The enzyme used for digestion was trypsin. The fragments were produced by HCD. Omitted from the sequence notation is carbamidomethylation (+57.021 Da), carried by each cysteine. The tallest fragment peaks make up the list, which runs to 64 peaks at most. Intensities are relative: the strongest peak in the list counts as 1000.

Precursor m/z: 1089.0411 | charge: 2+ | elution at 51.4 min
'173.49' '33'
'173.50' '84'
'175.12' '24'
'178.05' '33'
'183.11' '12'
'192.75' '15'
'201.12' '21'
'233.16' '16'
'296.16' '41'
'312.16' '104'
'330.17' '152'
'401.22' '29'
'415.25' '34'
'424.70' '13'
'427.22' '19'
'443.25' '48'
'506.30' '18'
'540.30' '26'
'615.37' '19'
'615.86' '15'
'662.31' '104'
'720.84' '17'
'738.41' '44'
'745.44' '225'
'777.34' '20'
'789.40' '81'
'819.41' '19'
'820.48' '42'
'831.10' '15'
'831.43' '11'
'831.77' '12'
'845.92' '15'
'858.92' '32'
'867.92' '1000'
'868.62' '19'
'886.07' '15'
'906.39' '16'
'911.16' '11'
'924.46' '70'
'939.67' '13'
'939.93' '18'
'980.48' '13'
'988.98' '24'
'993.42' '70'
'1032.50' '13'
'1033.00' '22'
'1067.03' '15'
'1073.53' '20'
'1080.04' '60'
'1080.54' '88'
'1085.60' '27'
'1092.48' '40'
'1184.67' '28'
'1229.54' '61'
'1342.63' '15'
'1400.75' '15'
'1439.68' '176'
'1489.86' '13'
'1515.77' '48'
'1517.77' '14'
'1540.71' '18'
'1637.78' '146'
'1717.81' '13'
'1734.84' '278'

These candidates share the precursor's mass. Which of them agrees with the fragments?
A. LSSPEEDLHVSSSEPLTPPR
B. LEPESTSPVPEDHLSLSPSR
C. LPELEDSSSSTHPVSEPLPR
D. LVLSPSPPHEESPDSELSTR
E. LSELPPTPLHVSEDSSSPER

Option E, LSELPPTPLHVSEDSSSPER.

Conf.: 0.99
Labelled peaks: 175.12: y1; 401.22: y3; 662.31: y6; 777.34: y7; 906.39: y8; 993.42: y9; 1092.48: y10; 1229.54: y11; 1342.63: y12; 1439.68: y13; 1540.71: y14; 1637.78: y15; 1734.84: y16; 867.92: y16(2+); 924.46: y17(2+); 988.98: y18(2+); 1032.50: y19(2+); 201.12: b2; 330.17: b3; 443.25: b4; 540.30: b5; 738.41: b7; 1085.60: b10; 1184.67: b11; 1400.75: b13; 1515.77: b14; 1717.81: y16-NH3; 858.92: y16-H2O(2+); 980.48: y18-NH3(2+); 183.11: b2-H2O; 312.16: b3-H2O; 415.25: a4; 1080.04: parent-H2O(2+); 1080.54: parent-NH3(2+); 296.16: int. PPT; 427.22: int. SELP; 506.30: int. PPTPL; 1033.00: y19(2+) 13C